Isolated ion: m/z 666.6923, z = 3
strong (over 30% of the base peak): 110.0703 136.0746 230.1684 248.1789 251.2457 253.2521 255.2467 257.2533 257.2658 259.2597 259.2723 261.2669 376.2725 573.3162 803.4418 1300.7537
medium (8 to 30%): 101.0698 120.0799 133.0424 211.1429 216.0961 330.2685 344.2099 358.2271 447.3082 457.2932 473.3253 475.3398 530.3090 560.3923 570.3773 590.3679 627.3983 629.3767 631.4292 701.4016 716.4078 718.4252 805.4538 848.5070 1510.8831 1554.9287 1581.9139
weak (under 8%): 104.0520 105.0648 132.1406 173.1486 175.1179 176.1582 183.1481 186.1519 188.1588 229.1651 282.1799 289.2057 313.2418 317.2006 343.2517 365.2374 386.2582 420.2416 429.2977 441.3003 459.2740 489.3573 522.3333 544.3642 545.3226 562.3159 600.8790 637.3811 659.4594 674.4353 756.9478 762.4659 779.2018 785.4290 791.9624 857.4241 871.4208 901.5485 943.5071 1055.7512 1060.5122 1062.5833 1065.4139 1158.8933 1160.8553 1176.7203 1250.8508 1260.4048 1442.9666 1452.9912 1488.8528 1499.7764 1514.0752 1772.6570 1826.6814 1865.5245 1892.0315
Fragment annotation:
  376.2725 y1 +K[TMT6plex]
  447.3082 y2 +A
  560.3923 y3 +I
  530.3090 b3 +[TMT6plex]-VSN
  629.3767 b4 +V
  716.4078 b5 +S
  803.4418 b6 +S
  429.2977 y2-H2O
  785.4290 b6-H2O
  101.0698 imm Q
  104.0520 imm M
  230.1684 intact tag
Candidates, best first: {"[TMT6plex]-VSNVSSMASQMSIAK[TMT6plex]": "fairly confident, 90%"}
Error: -7.0 ppm; Intensity explained: 20%; Cleavages seen: 7 of 14; Measured neutral mass: 1997.055 Da; Residues whose order the peaks leave open: V1-N3, M7-S12

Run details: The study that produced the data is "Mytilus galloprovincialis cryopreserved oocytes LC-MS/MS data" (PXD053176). Sample organism: Mytilus galloprovincialis. Sample details: material: oocytes; multiplexed conditions: seawater control, DMSO 1.5 M, ethylene glycol 1.5 M, each cryoprotectant with flash freezing or monitored slow freezing; fraction: 7. Digest: trypsin. The instrument was LTQ Orbitrap Elite.